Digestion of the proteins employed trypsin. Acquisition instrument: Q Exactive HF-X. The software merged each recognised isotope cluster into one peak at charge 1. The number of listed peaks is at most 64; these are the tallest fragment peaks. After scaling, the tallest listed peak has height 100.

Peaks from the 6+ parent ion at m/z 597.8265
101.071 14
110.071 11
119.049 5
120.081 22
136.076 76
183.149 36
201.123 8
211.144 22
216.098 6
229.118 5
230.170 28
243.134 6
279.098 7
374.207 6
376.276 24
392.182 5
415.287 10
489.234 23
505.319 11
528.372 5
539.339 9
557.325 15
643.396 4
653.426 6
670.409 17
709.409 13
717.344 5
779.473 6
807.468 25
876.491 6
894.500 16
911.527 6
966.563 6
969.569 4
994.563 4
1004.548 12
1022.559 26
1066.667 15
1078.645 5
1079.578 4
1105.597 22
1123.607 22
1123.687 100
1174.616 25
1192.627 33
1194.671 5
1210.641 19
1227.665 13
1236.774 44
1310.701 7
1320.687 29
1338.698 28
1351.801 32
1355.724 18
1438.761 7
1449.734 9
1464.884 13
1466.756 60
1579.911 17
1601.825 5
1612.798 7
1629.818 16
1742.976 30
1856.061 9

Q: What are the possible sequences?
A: [+229.1629]-AQQIHSQTSQQYPLYDLDLGK[+229.1629]FGEK[+229.1629]
Certainty: near certain, 99%

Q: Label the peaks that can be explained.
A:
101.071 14 immonium Q
110.071 11 immonium H
119.049 5 ?
120.081 22 immonium F
136.076 76 immonium Y
183.149 36 int PL-CO
201.123 8 int DL-CO
211.144 22 int PL
216.098 6 int SQ
229.118 5 int DL
230.170 28 intact tag
243.134 6 ?
279.098 7 int YD
374.207 6 int YPL
376.276 24 y1
392.182 5 int LYD
415.287 10 int GK[+229.1629]
489.234 23 int PLYD
505.319 11 y2
528.372 5 int LGK[+229.1629]
539.339 9 ?
557.325 15 b3
643.396 4 int DLGK[+229.1629]
653.426 6 ?
670.409 17 b4
709.409 13 y4
717.344 5 int PLYDLD
779.473 6 a5
807.468 25 b5
876.491 6 b6-H2O
894.500 16 b6
911.527 6 ?
966.563 6 ?
969.569 4 ?
994.563 4 a7
1004.548 12 b7-H2O
1022.559 26 b7
1066.667 15 y5
1078.645 5 ?
1079.578 4 ?
1105.597 22 b8-H2O
1123.607 22 b8
1123.687 100 y6
1174.616 25 ?
1192.627 33 b9-H2O
1194.671 5 ?
1210.641 19 b9
1227.665 13 ?
1236.774 44 y7
1310.701 7 a10
1320.687 29 b10-H2O
1338.698 28 b10
1351.801 32 y8
1355.724 18 ?
1438.761 7 a11
1449.734 9 b11-NH3
1464.884 13 y9
1466.756 60 b11
1579.911 17 y10
1601.825 5 a12
1612.798 7 b12-NH3
1629.818 16 b12
1742.976 30 y11
1856.061 9 y12